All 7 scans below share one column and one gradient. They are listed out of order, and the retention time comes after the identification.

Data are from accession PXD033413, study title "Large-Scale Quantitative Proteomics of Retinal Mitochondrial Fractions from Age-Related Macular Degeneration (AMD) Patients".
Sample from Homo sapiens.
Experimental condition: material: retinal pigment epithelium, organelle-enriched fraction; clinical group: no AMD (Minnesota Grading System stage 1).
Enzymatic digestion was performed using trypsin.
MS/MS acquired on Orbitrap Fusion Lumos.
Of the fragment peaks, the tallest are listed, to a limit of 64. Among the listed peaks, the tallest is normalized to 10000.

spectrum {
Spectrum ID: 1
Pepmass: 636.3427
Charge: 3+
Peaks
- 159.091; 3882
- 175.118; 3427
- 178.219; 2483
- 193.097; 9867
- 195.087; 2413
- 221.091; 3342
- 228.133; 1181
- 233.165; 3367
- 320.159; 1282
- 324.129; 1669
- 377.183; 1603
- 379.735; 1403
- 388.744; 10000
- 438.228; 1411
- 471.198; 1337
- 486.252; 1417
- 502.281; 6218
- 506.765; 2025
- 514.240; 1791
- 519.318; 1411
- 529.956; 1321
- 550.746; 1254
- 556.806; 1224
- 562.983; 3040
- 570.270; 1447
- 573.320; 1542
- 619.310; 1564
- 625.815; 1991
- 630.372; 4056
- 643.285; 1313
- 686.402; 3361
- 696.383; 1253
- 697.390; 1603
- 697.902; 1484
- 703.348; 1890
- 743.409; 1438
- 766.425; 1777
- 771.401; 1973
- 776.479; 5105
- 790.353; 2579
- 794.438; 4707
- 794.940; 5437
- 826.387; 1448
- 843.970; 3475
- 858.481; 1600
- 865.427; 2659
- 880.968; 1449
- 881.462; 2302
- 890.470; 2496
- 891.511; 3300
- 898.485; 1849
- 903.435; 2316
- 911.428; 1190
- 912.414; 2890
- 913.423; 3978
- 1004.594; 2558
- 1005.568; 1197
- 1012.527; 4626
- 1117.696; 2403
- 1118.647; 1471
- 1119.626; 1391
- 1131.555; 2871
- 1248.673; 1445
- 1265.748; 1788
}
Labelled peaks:
- 193.097: a2+
- 221.091: b2+
- 320.159: b3+
- 324.129: internal-GHE
- 377.183: b4+
- 379.735: y6-H2O++
- 388.744: y6++
- 471.198: internal-GHEF
- 502.281: internal-TRPF
- 514.240: b5+
- 562.983: y14+++
- 643.285: b6+
- 697.390: y11++
- 776.479: y6+
- 790.353: b7+
- 794.438: y13++
- 794.940: y13++ M+1
- 843.970: y14++
- 880.968: b15++
- 881.462: b15++ M+1
- 891.511: y7+
- 903.435: b8+
- 1004.594: y8+
- 1131.555: b10+
Likeliest peptide: GYVGHEFILDTRPFKK
Assignment confidence: 0.99
Other candidates: none
RT (min): 55.6

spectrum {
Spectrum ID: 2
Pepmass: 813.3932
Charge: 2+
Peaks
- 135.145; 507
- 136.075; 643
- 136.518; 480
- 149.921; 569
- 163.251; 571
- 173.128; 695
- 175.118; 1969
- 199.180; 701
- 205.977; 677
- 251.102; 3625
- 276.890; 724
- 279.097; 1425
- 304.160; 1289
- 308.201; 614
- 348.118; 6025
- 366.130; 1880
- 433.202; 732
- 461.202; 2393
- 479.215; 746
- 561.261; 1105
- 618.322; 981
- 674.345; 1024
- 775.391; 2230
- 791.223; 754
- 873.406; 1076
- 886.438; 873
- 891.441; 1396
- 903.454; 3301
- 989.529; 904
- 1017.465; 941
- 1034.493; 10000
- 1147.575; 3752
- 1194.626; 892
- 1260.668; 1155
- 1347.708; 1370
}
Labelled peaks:
- 136.075: imm Y
- 175.118: y1+
- 251.102: a2+
- 279.097: b2+
- 304.160: y2+
- 348.118: b3-H2O+
- 366.130: b3+
- 433.202: y3+
- 461.202: b4-H2O+
- 479.215: b4+
- 561.261: y4+
- 674.345: y5+
- 775.391: y6+
- 886.438: y7-NH3+
- 903.454: y7+
- 1017.465: y8-NH3+
- 1034.493: y8+
- 1147.575: y9+
- 1260.668: y10+
- 1347.708: y11+
Likeliest peptide: DYSLIMQTLQEER
Assignment confidence: 0.99
Other candidates: none
RT (min): 111.6

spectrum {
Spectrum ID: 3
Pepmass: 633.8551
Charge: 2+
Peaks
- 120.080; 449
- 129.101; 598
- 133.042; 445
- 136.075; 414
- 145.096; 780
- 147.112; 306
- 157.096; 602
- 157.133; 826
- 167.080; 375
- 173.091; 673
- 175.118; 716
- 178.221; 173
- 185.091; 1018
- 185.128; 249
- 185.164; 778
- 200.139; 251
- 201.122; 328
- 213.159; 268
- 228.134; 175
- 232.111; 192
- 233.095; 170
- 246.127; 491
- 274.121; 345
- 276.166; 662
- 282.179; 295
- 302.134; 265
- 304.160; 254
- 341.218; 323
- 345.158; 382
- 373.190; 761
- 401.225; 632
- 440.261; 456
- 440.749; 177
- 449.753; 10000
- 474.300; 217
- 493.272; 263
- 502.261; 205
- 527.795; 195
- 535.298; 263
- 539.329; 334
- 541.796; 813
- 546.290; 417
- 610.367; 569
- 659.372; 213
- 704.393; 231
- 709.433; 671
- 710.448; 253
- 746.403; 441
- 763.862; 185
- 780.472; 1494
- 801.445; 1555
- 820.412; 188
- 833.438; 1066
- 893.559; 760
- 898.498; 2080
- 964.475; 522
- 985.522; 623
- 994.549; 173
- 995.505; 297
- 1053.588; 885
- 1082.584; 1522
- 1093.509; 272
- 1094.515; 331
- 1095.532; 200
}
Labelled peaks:
- 157.096: internal-PS-CO
- 157.133: a2+
- 167.080: internal-PS-H2O
- 175.118: y1+
- 185.091: internal-PS
- 185.128: b2+
- 201.122: internal-SI
- 282.179: b3+
- 401.225: y7++
- 440.749: y8-H2O++
- 449.753: y8++
- 474.300: y4+
- 493.272: y9++
- 541.796: y10++
- 704.393: y6+
- 801.445: y7+
- 898.498: y8+
- 985.522: y9+
- 1082.584: y10+
Likeliest peptide: AIPSPPTEVSIR
Assignment confidence: 0.99
Other candidates: none
Probable second peptide in the scan: VLC(cam)LAVAVGHVK (2+, m/z 633.37): y1+ 147.112, b2+ 213.159, b3+ 373.190, y4+ 440.261, y5+ 539.329, y6+ 610.367, y7+ 709.433, y8+ 780.472, y9+ 893.559, y10+ 1053.588
RT (min): 63.6

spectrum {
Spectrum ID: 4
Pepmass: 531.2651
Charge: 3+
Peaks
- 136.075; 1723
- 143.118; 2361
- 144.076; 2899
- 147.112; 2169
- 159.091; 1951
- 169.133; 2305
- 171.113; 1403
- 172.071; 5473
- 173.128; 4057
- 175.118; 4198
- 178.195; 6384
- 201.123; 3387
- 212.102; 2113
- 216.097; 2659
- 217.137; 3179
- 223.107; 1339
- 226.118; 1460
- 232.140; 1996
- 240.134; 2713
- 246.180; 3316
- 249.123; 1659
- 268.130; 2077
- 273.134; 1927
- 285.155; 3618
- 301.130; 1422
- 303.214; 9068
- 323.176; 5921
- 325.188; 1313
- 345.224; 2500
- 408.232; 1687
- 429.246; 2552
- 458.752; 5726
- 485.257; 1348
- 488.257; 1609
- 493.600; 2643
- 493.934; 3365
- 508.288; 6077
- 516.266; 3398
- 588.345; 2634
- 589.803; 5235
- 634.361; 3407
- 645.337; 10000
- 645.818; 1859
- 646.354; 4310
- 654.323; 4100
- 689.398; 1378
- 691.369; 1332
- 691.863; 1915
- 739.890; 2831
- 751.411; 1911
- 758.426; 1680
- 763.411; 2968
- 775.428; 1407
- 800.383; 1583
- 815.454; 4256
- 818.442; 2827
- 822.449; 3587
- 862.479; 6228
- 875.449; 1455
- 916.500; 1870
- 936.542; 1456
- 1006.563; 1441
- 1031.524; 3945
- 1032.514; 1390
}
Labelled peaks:
- 136.075: imm Y
- 143.118: internal-GL-CO
- 144.076: a2+
- 171.113: internal-GL
- 172.071: b2+
- 175.118: y1+
- 232.140: y2+
- 268.130: b3-NH3+
- 273.134: internal-HY-CO
- 285.155: b3+
- 301.130: internal-HY
- 323.176: y5++
- 345.224: y3+
- 408.232: y7++
- 458.752: y8++
- 508.288: y4+
- 516.266: y9++
- 589.803: y10++
- 654.323: y11++
- 758.426: y6+
- 815.454: y7+
- 916.500: y8+
- 1031.524: y9+
Likeliest peptide: NGLEFDTGIHYIGR
Assignment confidence: 0.99
Other candidates: none
RT (min): 75.8

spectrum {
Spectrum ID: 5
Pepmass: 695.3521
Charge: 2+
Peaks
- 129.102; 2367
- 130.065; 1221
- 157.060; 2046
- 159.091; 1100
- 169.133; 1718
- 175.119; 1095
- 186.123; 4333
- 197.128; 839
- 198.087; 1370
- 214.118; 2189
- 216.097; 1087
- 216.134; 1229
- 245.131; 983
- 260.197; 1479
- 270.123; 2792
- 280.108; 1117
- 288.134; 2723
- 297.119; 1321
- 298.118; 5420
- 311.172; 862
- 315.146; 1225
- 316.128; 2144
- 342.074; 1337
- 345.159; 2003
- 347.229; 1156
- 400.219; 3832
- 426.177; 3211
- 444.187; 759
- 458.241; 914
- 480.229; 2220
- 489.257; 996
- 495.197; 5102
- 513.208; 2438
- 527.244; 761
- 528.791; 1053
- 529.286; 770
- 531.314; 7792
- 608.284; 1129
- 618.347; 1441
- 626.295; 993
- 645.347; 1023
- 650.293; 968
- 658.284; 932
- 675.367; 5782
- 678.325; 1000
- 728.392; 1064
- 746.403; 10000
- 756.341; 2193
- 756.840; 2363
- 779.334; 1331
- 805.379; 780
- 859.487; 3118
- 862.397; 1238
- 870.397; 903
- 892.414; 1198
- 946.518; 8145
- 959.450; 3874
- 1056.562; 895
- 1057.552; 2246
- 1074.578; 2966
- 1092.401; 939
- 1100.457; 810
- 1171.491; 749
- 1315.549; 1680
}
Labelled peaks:
- 159.091: imm W
- 198.087: internal-QS-H2O
- 216.097: internal-QS
- 216.134: internal-SK
- 260.197: y2+
- 288.134: a2+
- 298.118: b2-H2O+
- 315.146: internal-WQ
- 316.128: b2+
- 347.229: y3+
- 400.219: internal-QSLA
- 426.177: b3-H2O+
- 444.187: b3+
- 513.208: b4-H2O+
- 528.791: y11-H2O++
- 531.314: y5+
- 618.347: y6+
- 626.295: b5-H2O+
- 675.367: y7+
- 728.392: y8-H2O+
- 746.403: y8+
- 859.487: y9+
- 946.518: y10+
- 1056.562: y11-H2O+
- 1057.552: y11-NH3+
- 1074.578: y11+
Likeliest peptide: EWQSLAGSPSSKL
Assignment confidence: 0.99
Other candidates: none
Probable second peptide in the scan: NVMLLPVGSADDGAHSQNEK (3+, m/z 694.67): b2+ 214.118, b3+ 345.159, b4+ 458.241, y10+ 1100.457, y11+ 1171.491, y13+ 1315.549
RT (min): 62.5

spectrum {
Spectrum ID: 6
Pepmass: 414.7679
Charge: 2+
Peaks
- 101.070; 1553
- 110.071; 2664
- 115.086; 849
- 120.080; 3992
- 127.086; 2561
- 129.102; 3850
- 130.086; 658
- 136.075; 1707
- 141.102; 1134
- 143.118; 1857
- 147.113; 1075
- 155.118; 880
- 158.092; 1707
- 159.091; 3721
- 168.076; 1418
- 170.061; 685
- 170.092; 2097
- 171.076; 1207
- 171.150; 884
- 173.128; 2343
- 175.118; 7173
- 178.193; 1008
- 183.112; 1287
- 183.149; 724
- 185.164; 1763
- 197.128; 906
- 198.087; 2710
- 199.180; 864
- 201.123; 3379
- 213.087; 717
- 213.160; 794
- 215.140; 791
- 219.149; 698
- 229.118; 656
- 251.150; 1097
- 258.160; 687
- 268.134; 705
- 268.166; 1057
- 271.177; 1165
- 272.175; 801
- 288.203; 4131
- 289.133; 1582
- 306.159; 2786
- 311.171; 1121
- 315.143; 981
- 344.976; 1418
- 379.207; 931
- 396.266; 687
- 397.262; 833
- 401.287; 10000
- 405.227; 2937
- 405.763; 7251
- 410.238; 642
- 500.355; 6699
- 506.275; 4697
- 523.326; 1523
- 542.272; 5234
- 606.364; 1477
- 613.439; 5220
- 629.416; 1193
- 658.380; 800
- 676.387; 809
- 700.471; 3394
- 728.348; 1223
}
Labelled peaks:
- 101.070: a1+
- 158.092: y1-NH3+
- 173.128: internal-SL-CO
- 175.118: y1+
- 183.112: internal-SL-H2O
- 185.164: internal-LV-CO
- 198.087: b2-H2O+
- 201.123: internal-SL
- 213.160: internal-LV
- 271.177: y2-NH3+
- 288.203: y2+
- 311.171: b3-H2O+
- 401.287: y3+
- 405.763: precursor-H2O++
- 410.238: b4-H2O+
- 500.355: y4+
- 523.326: b5-H2O+
- 613.439: y5+
- 700.471: y6+
Likeliest peptide: QSLVLLR
Assignment confidence: 0.99
Other candidates: none
RT (min): 59.7

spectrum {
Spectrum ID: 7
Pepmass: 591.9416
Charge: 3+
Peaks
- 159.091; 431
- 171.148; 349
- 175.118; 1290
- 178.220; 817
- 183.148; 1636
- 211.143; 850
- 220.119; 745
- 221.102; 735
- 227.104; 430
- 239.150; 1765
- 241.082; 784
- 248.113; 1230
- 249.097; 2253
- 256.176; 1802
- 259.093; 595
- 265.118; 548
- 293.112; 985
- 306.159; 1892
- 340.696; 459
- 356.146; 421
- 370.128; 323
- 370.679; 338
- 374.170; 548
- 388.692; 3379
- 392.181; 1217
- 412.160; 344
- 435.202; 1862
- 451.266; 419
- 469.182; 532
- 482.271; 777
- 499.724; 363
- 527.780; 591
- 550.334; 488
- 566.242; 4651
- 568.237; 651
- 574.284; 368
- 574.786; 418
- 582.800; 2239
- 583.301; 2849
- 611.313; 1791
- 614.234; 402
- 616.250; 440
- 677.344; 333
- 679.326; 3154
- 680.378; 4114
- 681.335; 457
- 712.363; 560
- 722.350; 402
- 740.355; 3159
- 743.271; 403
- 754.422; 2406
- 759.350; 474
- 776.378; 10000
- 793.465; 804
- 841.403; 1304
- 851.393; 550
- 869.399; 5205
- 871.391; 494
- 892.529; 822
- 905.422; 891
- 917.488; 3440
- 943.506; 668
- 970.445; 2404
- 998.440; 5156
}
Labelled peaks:
- 175.118: y1+
- 183.148: internal-PL-CO
- 211.143: internal-PL
- 227.104: internal-PE
- 239.150: b2-NH3+
- 241.082: internal-EE-H2O
- 256.176: b2+
- 259.093: internal-EE
- 306.159: y2+
- 356.146: internal-PEE
- 370.679: b6++
- 388.692: y6++
- 435.202: y3+
- 482.271: b4+
- 499.724: b8++
- 566.242: y4+
- 611.313: b5+
- 679.326: y5+
- 712.363: a6+
- 722.350: b6-H2O+
- 740.355: b6+
- 743.271: internal-PEEEEE
- 759.350: y6-NH3+
- 776.378: y6+
- 841.403: a7+
- 851.393: b7-H2O+
- 869.399: b7+
- 905.422: y7+
- 970.445: a8+
- 998.440: b8+
Likeliest peptide: VRPEEEEEPLMEMR
Assignment confidence: 0.99
Other candidates: none
RT (min): 51.7